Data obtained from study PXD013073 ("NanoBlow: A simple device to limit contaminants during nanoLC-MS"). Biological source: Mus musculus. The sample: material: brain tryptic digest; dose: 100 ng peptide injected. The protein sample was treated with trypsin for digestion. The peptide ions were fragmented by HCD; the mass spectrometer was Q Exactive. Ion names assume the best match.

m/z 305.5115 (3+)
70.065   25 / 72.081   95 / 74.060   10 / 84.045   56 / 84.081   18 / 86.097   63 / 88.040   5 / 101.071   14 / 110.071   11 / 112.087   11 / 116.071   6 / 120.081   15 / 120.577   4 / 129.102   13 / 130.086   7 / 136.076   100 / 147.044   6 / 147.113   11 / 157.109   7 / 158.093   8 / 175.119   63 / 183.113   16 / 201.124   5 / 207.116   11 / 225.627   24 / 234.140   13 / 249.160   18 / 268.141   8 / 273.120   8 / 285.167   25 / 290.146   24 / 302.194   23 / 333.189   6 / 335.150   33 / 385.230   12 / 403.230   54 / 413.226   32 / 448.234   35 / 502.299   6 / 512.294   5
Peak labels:
y1 +R: 175.119
y2 +D: 290.146
y3 +L: 403.230
y4 +V: 502.299
b2 +RQ: 285.167
b3 +Q: 413.226
b3^2: 207.116
b4 +V: 512.294
y1-H2O: 157.109
y1-NH3: 158.093
y2-NH3: 273.120
b2-NH3: 268.141
a3: 385.230
V immonium: 72.081
Q-NH3 immonium: 84.045
L/I immonium: 86.097
D immonium: 88.040
Q immonium: 101.071
R-NH3 immonium: 112.087
Putative peptide: RQQVLDR
Match probability: 99%
Not ruled out: none
Theoretical neutral mass: 913.5094 Da
Share of listed intensity explained: 56%
Bond coverage: 5 of 6
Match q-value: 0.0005
From protein: Spectrin alpha chain, non-erythrocytic 1 (Sptan1, P16546)
Residues: 19-25
Species: Mus musculus
Neutral mass: 913.513 Da